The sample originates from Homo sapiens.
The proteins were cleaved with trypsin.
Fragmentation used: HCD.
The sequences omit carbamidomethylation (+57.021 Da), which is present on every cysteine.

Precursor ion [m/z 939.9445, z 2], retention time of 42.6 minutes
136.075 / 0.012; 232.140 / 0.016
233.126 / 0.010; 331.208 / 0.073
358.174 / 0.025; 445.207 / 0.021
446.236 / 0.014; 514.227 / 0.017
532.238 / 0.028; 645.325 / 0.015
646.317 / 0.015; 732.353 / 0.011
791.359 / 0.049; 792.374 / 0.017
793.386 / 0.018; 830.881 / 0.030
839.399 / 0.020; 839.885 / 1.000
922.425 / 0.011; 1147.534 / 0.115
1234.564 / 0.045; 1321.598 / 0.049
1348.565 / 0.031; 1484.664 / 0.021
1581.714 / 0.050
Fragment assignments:
y2 +GR: 232.140
y3 +V: 331.208
y4 +D: 446.236
y6 +AQ(deam): 646.317
y7 +F: 793.386
y8 +E: 922.425
y10 +PQ: 1147.534
y11 +S: 1234.564
y12 +S: 1321.598
y13 +Y: 1484.664
y14 +P: 1581.714
y14++: 791.359
y15++ +P: 839.885
b6: 645.325
b7 +S: 732.353
y15-H2O++: 830.881
int. PPY: 358.174
int. SPPY: 445.207
int. PPYSS: 532.238
immonium Y: 136.075
Matches: {"LSPPYSSPQEFAQ(deam)DVGR": "almost certain, 99%"}
Modified residues: deamidation on Q13 | Elemental formula: C83H123N21O29 | Calculated mass: 1877.8796 Da | Error: -2.7 ppm | Intensity explained: 94% | Bond coverage: 12 of 16 | Protein match: Transcription intermediary factor 1-beta (TRIM28, Q13263) | Protein's organism: Homo sapiens | Residues whose order the peaks leave open: L1-S2, P8-Q9, A12-Q13, G16-R17